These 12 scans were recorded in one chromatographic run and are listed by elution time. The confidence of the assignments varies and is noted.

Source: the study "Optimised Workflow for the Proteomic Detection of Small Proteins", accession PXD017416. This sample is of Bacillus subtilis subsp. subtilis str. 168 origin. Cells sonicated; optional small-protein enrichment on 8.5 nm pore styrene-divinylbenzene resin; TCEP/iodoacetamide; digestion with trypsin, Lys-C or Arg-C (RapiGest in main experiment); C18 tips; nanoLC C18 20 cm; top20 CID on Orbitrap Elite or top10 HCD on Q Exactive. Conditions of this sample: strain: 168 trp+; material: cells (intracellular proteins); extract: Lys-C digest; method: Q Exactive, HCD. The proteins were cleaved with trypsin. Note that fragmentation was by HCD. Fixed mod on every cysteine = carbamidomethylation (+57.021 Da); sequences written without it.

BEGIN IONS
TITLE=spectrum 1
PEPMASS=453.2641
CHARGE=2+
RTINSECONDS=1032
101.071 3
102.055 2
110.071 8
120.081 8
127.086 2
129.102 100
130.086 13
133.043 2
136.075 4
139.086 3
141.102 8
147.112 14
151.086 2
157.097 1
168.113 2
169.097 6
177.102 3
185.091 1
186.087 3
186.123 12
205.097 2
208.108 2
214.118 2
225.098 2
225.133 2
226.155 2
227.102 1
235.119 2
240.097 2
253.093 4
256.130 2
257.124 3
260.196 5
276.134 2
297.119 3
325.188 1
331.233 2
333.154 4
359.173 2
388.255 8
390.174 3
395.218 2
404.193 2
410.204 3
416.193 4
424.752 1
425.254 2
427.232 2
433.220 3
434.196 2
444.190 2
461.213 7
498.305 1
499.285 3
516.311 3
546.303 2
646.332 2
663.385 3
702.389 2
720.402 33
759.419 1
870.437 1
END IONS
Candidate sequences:
1. GKGFQGAIK 0.99
Peak identities:
ion	m/z
immonium Q	101.071
immonium F	120.081
y1-H2O	129.102
y1-NH3	130.086
y1	147.112
b2-H2O	168.113
b2-NH3	169.097
b2	186.123
b3-H2O	225.133
internal QGA	257.124
y2	260.196
y3	331.233
internal GFQ	333.154
y4	388.255
internal GFQG	390.174
internal FQGA	404.193
y8++	424.752
y5-NH3	499.285
y5	516.311
b7	646.332
y6	663.385
y7	720.402
b8	759.419

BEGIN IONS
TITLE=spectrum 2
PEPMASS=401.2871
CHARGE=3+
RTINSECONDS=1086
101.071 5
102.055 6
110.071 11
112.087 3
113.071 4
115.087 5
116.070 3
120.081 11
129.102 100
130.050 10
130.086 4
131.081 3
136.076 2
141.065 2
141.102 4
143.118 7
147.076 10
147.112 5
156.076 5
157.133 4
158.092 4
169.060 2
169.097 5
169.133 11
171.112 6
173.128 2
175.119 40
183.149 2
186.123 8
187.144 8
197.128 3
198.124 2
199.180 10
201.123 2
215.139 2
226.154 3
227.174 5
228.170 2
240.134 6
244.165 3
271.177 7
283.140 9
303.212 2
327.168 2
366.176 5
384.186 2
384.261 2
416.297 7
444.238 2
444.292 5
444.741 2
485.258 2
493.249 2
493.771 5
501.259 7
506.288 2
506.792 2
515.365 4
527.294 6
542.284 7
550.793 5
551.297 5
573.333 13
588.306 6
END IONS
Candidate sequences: no confident match

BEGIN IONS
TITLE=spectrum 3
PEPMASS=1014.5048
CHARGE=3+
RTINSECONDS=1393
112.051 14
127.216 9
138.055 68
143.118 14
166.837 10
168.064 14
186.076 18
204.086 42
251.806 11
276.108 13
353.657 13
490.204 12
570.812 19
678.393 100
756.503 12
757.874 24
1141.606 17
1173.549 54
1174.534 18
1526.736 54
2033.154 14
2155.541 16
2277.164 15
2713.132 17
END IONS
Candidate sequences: no confident match

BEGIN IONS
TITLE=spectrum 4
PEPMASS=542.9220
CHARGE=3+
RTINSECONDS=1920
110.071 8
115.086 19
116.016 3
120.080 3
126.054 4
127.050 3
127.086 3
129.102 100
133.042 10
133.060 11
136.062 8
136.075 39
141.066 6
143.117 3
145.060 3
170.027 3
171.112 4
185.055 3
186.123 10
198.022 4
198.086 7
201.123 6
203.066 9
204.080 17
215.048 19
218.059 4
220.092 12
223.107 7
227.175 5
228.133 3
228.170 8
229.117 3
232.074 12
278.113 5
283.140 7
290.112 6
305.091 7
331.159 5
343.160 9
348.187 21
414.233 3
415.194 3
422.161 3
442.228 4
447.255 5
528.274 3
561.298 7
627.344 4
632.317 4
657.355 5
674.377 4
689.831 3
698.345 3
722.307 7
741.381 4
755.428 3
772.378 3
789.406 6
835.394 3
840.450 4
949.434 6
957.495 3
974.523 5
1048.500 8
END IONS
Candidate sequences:
1. ACGSYNGKDINVKSN 0.99
Peak identities:
ion	m/z
immonium C(cam)	133.042
y1	133.060
immonium Y	136.075
y2-NH3	203.066
a2	204.080
y2	220.092
b2	232.074
internal CGS	305.091
y3-NH3	331.159
internal DIN	343.160
y3	348.187
internal GKDI	414.233
internal NGKD	415.194
internal DINV	442.228
y4	447.255
y5	561.298
y6-NH3	657.355
y6	674.377
y13-NH3++	689.831
y13++	698.345
y7-NH3	772.378
y7	789.406
y9-NH3	957.495
y9	974.523

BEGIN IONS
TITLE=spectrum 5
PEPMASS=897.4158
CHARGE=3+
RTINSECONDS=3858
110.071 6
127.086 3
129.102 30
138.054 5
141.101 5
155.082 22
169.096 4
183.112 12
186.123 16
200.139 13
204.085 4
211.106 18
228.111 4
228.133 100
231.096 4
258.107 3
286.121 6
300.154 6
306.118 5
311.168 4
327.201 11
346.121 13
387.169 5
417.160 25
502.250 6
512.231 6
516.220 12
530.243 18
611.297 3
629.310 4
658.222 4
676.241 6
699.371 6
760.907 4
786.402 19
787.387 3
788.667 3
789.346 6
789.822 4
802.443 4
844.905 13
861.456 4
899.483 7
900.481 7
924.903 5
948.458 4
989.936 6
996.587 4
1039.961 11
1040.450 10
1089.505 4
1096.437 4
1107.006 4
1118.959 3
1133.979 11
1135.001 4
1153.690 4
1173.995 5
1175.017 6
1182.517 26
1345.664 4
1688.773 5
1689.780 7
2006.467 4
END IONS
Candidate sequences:
1. LNVPGMTECPSCGEMKLSHRVCK 0.90
Peak identities:
ion	m/z
immonium H	110.071
internal PG-CO	127.086
y1-H2O	129.102
internal PG	155.082
a2	200.139
b2-NH3	211.106
b2	228.133
internal TE	231.096
internal PGM	286.121
internal NVP	311.168
b3	327.201
internal PGMT	387.169
internal PGMTEC	676.241
y5	699.371
y6	786.402
y14++	844.905
y7	899.483
y7 isotope	900.481
y15++	924.903
y17++	1039.961
y19++	1133.979
y20-NH3++	1173.995
y20++	1182.517
y14	1688.773
y14 isotope	1689.780

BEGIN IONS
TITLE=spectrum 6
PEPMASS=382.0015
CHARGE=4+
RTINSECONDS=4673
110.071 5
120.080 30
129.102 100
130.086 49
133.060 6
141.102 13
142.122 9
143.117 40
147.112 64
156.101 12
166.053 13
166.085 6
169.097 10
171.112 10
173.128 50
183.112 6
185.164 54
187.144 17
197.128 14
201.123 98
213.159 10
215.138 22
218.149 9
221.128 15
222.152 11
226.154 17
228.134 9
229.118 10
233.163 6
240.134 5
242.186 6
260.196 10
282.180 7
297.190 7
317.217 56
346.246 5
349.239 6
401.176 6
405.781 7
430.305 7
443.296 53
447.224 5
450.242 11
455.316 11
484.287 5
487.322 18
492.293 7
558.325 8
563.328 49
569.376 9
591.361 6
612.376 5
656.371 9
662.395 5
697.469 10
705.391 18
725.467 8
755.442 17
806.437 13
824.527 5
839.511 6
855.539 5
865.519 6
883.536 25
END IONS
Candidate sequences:
1. VIKVVREITGLGLK 0.98
Peak identities:
ion	m/z
y1-H2O	129.102
y1-NH3	130.086
y1	147.112
a2	185.164
b2	213.159
internal GLG	228.134
y2-H2O	242.186
y2	260.196
y3	317.217
y4	430.305
internal VVRE	484.287
y5	487.322
b7	824.527

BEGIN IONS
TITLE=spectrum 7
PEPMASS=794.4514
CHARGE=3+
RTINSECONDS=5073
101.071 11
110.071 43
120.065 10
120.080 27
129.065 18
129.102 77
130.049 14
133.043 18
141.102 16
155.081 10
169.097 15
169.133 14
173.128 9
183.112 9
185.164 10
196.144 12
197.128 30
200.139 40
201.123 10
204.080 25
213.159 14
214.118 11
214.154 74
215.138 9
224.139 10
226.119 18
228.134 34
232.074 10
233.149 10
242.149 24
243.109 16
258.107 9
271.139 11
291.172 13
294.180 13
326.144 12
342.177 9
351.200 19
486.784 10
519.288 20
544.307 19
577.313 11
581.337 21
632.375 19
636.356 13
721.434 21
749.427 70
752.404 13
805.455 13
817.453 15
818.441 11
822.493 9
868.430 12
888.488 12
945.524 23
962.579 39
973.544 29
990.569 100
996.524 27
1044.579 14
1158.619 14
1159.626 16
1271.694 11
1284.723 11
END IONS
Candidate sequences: unknown

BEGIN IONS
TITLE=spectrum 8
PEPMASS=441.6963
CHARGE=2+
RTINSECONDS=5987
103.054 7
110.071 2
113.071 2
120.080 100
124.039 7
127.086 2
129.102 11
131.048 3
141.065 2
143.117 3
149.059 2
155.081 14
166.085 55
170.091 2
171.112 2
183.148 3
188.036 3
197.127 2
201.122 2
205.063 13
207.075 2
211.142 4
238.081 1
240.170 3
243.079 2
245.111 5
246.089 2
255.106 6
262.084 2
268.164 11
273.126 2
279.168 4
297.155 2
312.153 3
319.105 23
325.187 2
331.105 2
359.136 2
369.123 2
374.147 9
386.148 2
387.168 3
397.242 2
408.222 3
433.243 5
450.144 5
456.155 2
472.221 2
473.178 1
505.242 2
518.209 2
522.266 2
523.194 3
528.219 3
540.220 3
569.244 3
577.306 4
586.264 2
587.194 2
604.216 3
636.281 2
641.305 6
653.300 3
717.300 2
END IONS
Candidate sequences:
1. GM[+15.9949]NMPGLF 0.60
2. something else 0.40
Peak identities:
ion	m/z
immonium F	120.080
internal PG-CO	127.086
b2-CH4SO	141.065
internal GL-CO	143.117
internal PG	155.081
y1	166.085
internal GL	171.112
b2	205.063
internal NM	246.089
b3-CH4SO	255.106
internal M[+15.9949]N	262.084
internal PGL	268.164
y2	279.168
b3	319.105
b4-CH4SO	386.148
y4	433.243
b4	450.144
b6-CH4SO	540.220
b6-NH3	587.194
b6	604.216
b7-CH4SO	653.300
b7	717.300

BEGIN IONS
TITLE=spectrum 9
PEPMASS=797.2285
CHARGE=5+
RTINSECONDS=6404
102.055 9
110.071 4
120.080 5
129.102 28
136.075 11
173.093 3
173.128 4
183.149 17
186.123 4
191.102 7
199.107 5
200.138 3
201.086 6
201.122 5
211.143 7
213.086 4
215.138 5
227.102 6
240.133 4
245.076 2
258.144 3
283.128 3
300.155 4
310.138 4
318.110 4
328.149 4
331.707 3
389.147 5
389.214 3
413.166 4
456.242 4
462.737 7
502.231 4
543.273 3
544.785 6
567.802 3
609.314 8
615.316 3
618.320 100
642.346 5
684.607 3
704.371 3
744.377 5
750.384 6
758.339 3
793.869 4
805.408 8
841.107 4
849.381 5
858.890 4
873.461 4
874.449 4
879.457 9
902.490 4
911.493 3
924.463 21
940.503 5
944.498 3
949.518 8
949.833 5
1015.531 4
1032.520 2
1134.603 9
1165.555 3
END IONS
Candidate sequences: unknown

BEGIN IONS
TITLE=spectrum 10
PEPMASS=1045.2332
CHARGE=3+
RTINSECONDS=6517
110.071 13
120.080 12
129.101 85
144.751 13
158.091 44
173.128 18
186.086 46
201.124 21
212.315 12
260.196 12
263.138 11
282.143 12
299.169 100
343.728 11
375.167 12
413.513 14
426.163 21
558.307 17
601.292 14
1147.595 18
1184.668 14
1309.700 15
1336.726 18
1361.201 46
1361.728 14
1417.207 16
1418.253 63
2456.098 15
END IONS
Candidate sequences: unidentified

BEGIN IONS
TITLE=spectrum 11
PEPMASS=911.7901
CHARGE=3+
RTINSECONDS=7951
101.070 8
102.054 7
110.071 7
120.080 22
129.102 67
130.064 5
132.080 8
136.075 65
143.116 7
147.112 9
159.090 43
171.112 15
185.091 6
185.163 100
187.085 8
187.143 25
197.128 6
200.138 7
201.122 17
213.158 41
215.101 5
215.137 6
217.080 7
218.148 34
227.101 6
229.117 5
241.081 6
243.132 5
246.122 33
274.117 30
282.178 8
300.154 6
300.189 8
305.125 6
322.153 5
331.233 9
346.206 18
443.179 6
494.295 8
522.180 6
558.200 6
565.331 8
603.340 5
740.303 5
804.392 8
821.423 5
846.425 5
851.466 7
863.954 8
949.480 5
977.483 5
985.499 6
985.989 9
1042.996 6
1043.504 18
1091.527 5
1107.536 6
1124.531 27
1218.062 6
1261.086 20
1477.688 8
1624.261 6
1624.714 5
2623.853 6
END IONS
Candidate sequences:
1. VISWYDNESGYSNRVVDLAAYIAK 0.90
Peak identities:
ion	m/z
immonium E	102.054
y1-H2O	129.102
immonium Y	136.075
y1	147.112
immonium W	159.090
a2	185.163
y2-H2O	200.138
y2-NH3	201.122
b2	213.158
internal VD	215.101
internal ES	217.080
y2	218.148
internal DL	229.117
internal SW-CO	246.122
internal SW	274.117
b3-H2O	282.178
internal DLA	300.154
b3	300.189
y3	331.233
y4	494.295
internal YDNE	522.180
y5	565.331
y16++	863.954
y18++	985.499
y19++	1042.996
y20++	1124.531
y22++	1261.086

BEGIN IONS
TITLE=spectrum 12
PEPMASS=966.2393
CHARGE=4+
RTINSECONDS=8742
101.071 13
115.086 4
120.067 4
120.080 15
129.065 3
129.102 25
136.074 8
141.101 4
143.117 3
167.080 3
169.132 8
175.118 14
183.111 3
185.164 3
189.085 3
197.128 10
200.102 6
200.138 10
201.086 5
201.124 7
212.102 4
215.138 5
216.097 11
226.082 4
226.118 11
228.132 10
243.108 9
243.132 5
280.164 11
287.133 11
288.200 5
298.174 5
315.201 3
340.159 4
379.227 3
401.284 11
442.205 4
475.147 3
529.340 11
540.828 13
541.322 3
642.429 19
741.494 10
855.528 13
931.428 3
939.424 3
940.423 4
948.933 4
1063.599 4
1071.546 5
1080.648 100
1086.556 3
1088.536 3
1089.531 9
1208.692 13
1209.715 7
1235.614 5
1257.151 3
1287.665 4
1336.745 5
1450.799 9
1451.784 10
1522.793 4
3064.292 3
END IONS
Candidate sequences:
1. EM[+15.9949]SDFTKNNILSQASQAM[+15.9949]LAQANQQPQNVLQLLR 0.90
Peak identities:
ion	m/z
immonium Q	101.071
immonium F	120.080
y1	175.118
internal QA	200.102
internal NI-CO	200.138
internal SQ	216.097
internal QP	226.118
internal NI	228.132
internal NQ	243.108
internal SQA	287.133
y2	288.200
internal PQN	340.159
y3	401.284
y4	529.340
y9++	540.828
y5	642.429
y6	741.494
y7	855.528
y9-NH3	1063.599
y9	1080.648
y10	1208.692
y11	1336.745
y12	1450.799